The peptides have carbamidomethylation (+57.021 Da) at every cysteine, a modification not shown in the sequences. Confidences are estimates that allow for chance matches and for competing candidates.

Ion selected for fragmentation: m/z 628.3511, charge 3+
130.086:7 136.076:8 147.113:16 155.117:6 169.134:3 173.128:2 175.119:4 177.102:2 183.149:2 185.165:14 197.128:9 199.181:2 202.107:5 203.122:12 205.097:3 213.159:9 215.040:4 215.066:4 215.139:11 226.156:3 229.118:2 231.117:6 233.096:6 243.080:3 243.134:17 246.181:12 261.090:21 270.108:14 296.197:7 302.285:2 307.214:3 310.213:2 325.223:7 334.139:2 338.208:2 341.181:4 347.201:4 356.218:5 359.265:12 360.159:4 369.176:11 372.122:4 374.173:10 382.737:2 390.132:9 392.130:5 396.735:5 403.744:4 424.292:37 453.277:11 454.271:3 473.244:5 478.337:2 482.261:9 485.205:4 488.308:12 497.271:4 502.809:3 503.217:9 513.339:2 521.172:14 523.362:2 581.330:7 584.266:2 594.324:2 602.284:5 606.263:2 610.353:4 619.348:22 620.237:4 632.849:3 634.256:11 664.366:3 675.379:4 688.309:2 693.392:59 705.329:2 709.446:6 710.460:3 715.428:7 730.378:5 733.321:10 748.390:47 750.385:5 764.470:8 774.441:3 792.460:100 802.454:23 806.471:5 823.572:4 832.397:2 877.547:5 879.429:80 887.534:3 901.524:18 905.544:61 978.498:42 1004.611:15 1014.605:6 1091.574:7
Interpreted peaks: y1-NH3+ 130.086 | y1+ 147.113 | int PV-CO 169.134 | int VL-CO 185.165 | int PV 197.128 | int VM-CO 203.122 | int VL 213.159 | b2+ 226.156 | int VM 231.117 | int ME-CO 233.096 | int ME-H2O 243.080 | y2+ 246.181 | int ME 261.090 | int PGD 270.108 | int PVV 296.197 | b3-H2O+ 307.214 | b3+ 325.223 | b7++ 347.201 | y3+ 359.265 | int VME 360.159 | int VPGD 369.176 | int EME-H2O 372.122 | int MEL 374.173 | int EME 390.132 | int MEM 392.130 | b8++ 396.735 | b4+ 424.292 | b9++ 453.277 | int LVME 473.244 | int PGDVL 482.261 | y4+ 488.308 | b10++ 502.809 | int EMEL 503.217 | int MEME 521.172 | int PGDVLV 581.330 | y5+ 619.348 | b12++ 632.849 | b7-H2O+ 675.379 | b7+ 693.392 | y13++ 730.378 | y6+ 748.390 | a8+ 764.470 | b8+ 792.460 | a9+ 877.547 | y7+ 879.429 | b9-H2O+ 887.534 | b9+ 905.544 | y8+ 978.498 | b10+ 1004.611 | y9+ 1091.574
Matches: {"KPVVPGDVLVMEMELVK": "99%"}
Mods: none
Calculated mass: 1882.0308 Da
Matched intensity: 76%
Backbone bonds with an ion: 13 of 16
Protein match: Beta-hydroxyacyl-ACP dehydratase (Esi_0309_0028, D7FWP0)
Protein positions: 181-197
Protein's organism: Ectocarpus siliculosus
Neutral mass: 1882.031 Da
Looks chimeric with: ELIVSGAWLIR (2+), giving y1+ 175.119 | b2+ 243.134 | b3+ 356.218 | y6+ 715.428 | y7+ 802.454 | y8+ 901.524 | y9+ 1014.605

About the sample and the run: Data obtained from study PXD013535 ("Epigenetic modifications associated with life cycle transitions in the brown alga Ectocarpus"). The sample was obtained from Ectocarpus siliculosus. Sample details: strain: Ec32; material: histones from isolated nuclei; extract: acid-extracted histones, SDS-PAGE gel band, protease digest. Digestion was done with trypsin. Tandem mass spectra were obtained on Q Exactive HF-X by means of HCD fragmentation.